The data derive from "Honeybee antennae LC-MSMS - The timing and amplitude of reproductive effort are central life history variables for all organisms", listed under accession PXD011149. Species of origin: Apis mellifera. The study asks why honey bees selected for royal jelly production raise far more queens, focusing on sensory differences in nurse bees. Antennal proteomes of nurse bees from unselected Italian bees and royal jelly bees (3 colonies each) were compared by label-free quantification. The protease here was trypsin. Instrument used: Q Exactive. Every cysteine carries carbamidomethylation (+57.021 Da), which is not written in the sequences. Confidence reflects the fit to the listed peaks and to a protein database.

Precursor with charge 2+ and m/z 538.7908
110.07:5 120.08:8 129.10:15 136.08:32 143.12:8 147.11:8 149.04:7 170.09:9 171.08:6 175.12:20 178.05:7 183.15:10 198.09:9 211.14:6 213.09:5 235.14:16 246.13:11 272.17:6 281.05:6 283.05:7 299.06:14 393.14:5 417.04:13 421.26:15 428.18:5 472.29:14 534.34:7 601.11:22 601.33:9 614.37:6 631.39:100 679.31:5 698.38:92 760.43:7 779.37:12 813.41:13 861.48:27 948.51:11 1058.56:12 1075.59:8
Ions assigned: 175.12: y1; 421.26: y3; 534.34: y4; 631.39: y5; 760.43: y6; 861.48: y7; 948.51: y8; 614.37: y5-NH3; 198.09: b2-H2O; 428.18: b4-H2O; 120.08: immonium F
Call: QSTEPIFVR
Assignment confidence: high
Could also be: none
Calculated mass: 1075.5662 Da
Mass error: +0.8 ppm
Explained intensity: 36%
Bonds covered: 7 of 8
Source protein: Probable LIM domain-containing serine/threonine-protein kinase DDB_G0286997 isoform X1 (LOC100577562, A0A7M7GQ50)
Residues: 394-402
Taxon: Apis mellifera
Neutral mass: 1075.567 Da
Probable second peptide in the scan: VYDPESLPR [z=2] - 272.17: y2; 472.29: y4; 601.33: y5; 698.38: y6; 813.41: y7